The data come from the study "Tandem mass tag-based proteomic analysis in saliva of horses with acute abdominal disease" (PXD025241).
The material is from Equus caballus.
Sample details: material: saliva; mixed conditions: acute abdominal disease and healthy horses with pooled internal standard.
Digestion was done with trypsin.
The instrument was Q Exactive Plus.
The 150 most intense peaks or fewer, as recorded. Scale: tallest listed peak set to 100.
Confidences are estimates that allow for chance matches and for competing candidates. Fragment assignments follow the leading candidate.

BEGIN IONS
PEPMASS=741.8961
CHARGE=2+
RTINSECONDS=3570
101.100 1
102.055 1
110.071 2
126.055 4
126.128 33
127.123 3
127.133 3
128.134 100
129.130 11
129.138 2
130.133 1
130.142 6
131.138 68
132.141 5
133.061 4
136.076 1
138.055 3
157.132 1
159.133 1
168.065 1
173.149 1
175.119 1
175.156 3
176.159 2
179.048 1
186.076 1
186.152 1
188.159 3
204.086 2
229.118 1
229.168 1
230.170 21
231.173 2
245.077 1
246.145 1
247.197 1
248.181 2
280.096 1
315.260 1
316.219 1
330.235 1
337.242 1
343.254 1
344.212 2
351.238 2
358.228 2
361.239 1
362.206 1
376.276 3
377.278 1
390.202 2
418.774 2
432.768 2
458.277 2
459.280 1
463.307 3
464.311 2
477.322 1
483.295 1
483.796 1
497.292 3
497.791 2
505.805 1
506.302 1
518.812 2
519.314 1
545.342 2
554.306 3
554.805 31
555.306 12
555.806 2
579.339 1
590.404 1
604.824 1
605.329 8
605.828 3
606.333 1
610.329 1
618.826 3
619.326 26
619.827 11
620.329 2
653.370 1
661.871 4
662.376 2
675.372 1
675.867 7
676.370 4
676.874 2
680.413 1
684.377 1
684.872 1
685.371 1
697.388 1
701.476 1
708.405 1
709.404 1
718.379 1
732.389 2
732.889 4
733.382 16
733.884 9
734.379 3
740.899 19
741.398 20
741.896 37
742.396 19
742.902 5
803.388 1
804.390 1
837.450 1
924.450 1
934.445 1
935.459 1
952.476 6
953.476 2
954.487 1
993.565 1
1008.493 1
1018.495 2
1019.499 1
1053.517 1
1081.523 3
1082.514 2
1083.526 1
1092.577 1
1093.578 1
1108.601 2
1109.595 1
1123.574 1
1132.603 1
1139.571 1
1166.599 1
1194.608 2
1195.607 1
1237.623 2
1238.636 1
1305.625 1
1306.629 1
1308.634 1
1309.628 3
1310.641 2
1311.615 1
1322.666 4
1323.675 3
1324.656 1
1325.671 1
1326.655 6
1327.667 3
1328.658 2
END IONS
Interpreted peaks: y1+ 133.061 | y2+ 246.145 | y7+ 1139.571 | b1+ 344.212 | b2+ 701.476 | b4++ 497.292 | b5+ 1108.601 | b5++ 554.805 | b6++ 619.326 | b7++ 675.867 | y2-NH3+ 229.118 | a1+ 316.219 | precursor-H2O++ 732.889 | precursor-NH3++ 733.382 | precursor++ 741.896 | int(ED) 245.077 | imm(E) 102.055 | imm(Y) 136.076 | whole tag 230.170 | reporter 126.128 | reporter 127.123 | reporter 127.133 | reporter 128.134 | reporter 129.130 | reporter 129.138 | reporter 130.133 | reporter 130.142 | reporter 131.138 | reporter isotope 132.141 | whole tag isotope 231.173 | b4++ isotope 497.791 | b5++ isotope 555.306 | b5++ 2nd isotope 555.806 | b6++ isotope 619.827 | b6++ 2nd isotope 620.329 | b7++ isotope 676.370 | b7++ 2nd isotope 676.874 | precursor-NH3++ isotope 733.884 | precursor++ isotope 742.396 | precursor++ 2nd isotope 742.902 | b5+ isotope 1109.595
Interpretation: (tmt)-NK(tmt)YEDEIN [0.95]
Mods: a TMT 6/10/11-plex tag on the N-terminus and a TMT 6/10/11-plex tag on K2 | Formula: C59[13C]8H105N13[15N]2O22 | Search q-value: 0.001